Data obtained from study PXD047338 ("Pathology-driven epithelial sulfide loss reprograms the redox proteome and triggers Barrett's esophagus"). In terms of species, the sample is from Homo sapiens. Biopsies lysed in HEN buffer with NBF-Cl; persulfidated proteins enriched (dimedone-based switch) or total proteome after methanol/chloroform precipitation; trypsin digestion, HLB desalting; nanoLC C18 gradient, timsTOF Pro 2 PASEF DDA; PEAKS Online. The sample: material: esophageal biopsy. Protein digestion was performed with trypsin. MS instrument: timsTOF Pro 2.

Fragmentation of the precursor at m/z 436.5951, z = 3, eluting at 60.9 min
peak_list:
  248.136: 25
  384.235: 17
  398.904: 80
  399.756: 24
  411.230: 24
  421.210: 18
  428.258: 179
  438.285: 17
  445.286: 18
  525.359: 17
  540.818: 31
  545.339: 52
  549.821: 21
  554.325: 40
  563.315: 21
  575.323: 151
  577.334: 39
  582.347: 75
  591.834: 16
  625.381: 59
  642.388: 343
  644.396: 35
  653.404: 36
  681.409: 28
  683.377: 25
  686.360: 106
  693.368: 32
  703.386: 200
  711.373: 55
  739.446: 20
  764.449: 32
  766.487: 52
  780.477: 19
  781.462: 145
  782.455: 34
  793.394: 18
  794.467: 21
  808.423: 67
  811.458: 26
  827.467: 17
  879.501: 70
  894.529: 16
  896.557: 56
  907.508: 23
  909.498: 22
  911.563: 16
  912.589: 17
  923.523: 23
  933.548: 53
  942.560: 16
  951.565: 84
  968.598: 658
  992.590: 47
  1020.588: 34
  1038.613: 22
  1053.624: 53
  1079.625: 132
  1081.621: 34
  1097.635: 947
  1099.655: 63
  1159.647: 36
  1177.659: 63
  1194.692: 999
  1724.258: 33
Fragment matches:
mz,ion
545.339,y5
642.388,y6 +P
399.756,y7²⁺ +R
911.563,y8 +I
968.598,y9 +G
1097.635,y10 +E
1194.692,y11 +P
398.904,y11³⁺
1020.588,b10
780.477,y7-H2O
781.462,y7-NH3
951.565,y9-NH3
1079.625,y10-H2O
540.818,y10-NH3²⁺
1177.659,y11-NH3
992.590,a10
Best match: LPEGIRPGTVLR
Confidence: 99%
PTMs: none; Calculated mass: 1306.7721 Da; Matched intensity: 64%; Bond coverage: 8 of 11; Neutral mass: 1306.763 Da; Cleavage: one end was not made by the enzyme; Residues whose order the peaks leave open: G8-V10, L11-R12